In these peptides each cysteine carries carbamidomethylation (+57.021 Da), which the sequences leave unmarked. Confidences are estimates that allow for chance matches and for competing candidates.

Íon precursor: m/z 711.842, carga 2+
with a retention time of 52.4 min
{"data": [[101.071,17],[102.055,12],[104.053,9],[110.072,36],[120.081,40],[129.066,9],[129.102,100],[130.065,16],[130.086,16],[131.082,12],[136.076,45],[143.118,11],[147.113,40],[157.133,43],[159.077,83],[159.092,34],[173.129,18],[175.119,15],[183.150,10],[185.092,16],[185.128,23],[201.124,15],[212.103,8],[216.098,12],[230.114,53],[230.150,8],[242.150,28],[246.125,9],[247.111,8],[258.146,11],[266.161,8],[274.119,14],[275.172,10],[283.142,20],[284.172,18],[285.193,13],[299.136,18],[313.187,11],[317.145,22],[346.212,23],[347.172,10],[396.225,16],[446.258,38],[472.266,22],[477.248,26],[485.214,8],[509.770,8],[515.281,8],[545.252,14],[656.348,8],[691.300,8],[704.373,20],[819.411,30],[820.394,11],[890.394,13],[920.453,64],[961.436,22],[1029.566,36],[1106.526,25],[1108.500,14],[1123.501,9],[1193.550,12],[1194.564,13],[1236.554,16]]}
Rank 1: TGASWTDNIMAQK
Est. probability: 0.99
Other candidates: -
Modified residues: none | Bond coverage: 10 of 12 | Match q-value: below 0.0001 | From protein: Arpin (Arpin, Q9D0A3) | Residues: 191-203 | Neutral mass: 1421.669 Da
Peaks accounted for: 101.071 = Q immonium, 104.053 = M immonium, 129.102 = y1-H2O, 130.086 = y1-NH3, 131.082 = a2, 147.113 = y1, 159.077 = b2, 159.092 = W immonium, 212.103 = b3-H2O, 216.098 = int(GAS), 230.114 = b3, 258.146 = y2-NH3, 275.172 = y2, 299.136 = b4-H2O, 317.145 = b4, 346.212 = y3, 477.248 = y4, 485.214 = b5-H2O, 545.252 = y9-NH3^2, 704.373 = y6, 819.411 = y7, 920.453 = y8, 1106.526 = y9, 1193.550 = y10

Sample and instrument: Derived from Mus musculus. Sample conditions: material: brain tryptic digest; dose: 100 ng peptide injected. Enzymatic digestion was performed using trypsin. Recorded with HCD fragmentation (instrument: Q Exactive).